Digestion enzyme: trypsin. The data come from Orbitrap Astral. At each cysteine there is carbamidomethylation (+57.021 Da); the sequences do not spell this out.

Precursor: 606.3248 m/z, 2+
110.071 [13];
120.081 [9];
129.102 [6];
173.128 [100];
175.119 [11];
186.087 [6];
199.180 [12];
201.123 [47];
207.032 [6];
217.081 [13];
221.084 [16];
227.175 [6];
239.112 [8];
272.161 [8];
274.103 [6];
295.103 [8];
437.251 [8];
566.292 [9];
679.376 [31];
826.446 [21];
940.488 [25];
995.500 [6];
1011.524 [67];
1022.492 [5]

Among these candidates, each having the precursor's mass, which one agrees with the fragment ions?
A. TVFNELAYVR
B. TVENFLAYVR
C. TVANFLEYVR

(C)

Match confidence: 99%
Ions assigned: imm F (120.081) | a2 (173.128) | y1 (175.119) | int. AN (186.087) | b2 (201.123) | b3 (272.161) | y3 (437.251) | y4 (566.292) | y5 (679.376) | y6 (826.446) | y7 (940.488) | y8 (1011.524)